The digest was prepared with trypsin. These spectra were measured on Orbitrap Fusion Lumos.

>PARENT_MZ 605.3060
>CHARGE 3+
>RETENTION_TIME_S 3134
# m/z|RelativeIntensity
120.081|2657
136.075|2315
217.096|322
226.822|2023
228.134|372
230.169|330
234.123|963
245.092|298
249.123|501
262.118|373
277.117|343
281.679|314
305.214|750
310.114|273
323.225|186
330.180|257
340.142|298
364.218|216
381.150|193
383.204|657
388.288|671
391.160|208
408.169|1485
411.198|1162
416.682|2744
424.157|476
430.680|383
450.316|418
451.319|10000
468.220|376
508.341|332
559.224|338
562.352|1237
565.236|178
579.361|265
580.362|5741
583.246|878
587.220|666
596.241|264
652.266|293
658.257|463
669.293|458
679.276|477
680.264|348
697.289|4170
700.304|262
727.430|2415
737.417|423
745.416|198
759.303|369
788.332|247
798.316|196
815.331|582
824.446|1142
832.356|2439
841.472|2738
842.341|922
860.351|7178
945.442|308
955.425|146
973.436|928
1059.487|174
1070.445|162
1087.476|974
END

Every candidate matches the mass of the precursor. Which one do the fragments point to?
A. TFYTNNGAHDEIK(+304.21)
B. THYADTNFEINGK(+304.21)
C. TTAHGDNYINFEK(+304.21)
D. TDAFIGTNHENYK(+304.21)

The answer is TTAHGDNYINFEK(+304.21), option C.

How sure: 99%
Fragment matches: 120.081 is imm F | 136.075 is imm Y | 228.134 is int(IN) | 234.123 is int(NF-CO) | 249.123 is int(FE-CO) | 262.118 is int(NF) | 277.117 is int(FE) | 281.679 is y2-H2O++ | 305.214 is tag ion | 310.114 is int(HGD) | 340.142 is b7-H2O++ | 364.218 is y3++ | 381.150 is int(AHGD) | 383.204 is a4 | 391.160 is int(NFE) | 411.198 is b4 | 424.157 is int(HGDN) | 430.680 is b8++ | 451.319 is y1 | 468.220 is b5 | 562.352 is y2-H2O | 565.236 is b6-H2O | 580.362 is y2 | 583.246 is b6 | 669.293 is a7 | 679.276 is b7-H2O | 680.264 is b7-NH3 | 697.289 is b7 | 727.430 is y3 | 824.446 is y4-NH3 | 832.356 is a8 | 841.472 is y4 | 842.341 is b8-H2O | 860.351 is b8 | 945.442 is a9 | 955.425 is b9-H2O | 973.436 is b9 | 1059.487 is a10 | 1070.445 is b10-NH3 | 1087.476 is b10